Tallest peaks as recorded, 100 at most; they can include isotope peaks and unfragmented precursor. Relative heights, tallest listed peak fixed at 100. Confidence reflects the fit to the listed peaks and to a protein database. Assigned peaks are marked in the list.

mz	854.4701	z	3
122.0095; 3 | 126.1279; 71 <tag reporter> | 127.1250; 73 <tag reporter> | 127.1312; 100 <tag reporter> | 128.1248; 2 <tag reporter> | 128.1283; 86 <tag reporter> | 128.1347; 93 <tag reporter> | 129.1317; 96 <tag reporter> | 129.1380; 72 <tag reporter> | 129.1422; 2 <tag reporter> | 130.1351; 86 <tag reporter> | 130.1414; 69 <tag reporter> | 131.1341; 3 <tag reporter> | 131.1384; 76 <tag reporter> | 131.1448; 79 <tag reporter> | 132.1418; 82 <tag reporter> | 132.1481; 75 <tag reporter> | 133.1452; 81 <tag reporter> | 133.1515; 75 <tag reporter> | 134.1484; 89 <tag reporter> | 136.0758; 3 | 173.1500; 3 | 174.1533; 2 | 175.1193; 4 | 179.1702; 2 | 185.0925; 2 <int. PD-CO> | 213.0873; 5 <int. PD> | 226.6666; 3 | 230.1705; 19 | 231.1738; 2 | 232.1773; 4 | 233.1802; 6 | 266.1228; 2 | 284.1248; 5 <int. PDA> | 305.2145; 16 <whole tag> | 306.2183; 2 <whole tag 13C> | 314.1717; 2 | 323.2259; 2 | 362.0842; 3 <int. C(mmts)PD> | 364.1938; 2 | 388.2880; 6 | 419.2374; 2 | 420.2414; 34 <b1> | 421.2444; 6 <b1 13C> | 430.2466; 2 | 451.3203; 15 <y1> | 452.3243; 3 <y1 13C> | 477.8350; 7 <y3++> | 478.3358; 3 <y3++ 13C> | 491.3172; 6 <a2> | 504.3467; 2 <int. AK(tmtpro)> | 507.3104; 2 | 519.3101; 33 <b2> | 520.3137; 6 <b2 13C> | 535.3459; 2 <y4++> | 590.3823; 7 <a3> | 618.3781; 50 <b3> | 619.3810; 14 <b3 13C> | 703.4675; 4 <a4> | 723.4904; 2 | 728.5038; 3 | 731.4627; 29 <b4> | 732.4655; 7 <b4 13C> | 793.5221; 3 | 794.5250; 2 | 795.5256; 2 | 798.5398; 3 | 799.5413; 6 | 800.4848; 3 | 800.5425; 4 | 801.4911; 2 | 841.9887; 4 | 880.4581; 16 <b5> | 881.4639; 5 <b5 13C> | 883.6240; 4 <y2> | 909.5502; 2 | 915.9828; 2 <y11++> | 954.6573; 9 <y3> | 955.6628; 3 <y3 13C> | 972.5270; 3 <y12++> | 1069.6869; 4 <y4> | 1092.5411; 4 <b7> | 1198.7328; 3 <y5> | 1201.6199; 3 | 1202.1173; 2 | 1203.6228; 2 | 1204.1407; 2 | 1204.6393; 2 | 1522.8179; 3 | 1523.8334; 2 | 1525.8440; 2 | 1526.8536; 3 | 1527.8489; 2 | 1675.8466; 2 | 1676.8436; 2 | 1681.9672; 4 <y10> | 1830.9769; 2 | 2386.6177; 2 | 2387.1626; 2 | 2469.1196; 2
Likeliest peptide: (tmtpro)-DVVIC(mmts)PDASLEDAK(tmtpro)K(tmtpro) (confidence 99%)
Modifications: a TMTpro tag on the N-terminus, methylthio (MMTS) blocking on C5, a TMTpro tag on K14 and a TMTpro tag on K15
Formula: C93[13C]21H192N20[15N]6O34S2
Cleavages seen: 11 of 14
Protein: Parkinson disease protein 7 (PARK7, Q99497)
Protein positions: 49-63
Precursor neutral mass: 2560.388 Da
Residues the ladder does not order: P6-D7, A8-L10

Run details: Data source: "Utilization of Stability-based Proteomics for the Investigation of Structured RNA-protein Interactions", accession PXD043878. The sample analysed here came from Homo sapiens. Experimental condition: strain: LNCaP; material: nuclear lysate. Digestion enzyme: trypsin. Measured on Orbitrap Exploris 480 (HCD).